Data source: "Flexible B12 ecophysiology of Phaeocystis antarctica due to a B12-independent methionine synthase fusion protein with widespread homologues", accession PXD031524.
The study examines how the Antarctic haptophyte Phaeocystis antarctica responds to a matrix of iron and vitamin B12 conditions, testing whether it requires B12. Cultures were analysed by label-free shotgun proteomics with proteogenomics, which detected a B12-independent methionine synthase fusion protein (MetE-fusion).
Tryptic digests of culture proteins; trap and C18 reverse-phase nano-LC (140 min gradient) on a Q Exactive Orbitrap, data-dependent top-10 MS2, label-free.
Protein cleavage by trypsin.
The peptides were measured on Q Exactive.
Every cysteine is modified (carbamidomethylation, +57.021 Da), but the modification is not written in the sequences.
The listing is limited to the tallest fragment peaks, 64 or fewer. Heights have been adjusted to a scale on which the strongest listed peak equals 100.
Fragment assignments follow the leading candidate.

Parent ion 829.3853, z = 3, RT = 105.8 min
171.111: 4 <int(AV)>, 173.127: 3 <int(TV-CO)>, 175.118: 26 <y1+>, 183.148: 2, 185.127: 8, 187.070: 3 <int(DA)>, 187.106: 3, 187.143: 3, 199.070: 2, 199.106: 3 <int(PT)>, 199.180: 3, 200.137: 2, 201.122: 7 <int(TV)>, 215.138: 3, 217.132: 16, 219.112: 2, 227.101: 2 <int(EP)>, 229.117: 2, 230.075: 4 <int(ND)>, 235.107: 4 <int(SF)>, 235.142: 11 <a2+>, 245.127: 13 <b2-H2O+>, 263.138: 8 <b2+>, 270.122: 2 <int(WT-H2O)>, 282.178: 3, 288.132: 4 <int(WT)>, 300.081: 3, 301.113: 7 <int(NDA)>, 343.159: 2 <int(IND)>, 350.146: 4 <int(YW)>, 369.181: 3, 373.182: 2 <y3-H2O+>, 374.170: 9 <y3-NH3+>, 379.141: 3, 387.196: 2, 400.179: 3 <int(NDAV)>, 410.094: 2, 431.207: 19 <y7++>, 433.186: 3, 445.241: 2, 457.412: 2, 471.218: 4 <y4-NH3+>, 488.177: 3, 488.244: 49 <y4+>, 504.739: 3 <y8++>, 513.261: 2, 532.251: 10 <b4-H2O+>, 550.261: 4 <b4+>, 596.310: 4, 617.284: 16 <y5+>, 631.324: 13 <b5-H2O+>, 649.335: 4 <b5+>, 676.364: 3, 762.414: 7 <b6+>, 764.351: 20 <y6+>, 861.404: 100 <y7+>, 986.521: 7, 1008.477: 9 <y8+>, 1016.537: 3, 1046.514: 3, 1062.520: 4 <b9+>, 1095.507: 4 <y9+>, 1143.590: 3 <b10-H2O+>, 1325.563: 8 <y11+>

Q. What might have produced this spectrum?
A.
  VYWTVINDAVDDSFPFEPTDR (very strong)

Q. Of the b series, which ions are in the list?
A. b2, b4, b5, b6 and b9.

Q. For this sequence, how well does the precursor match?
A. Expected m/z 829.3885; deviation -3.9 ppm.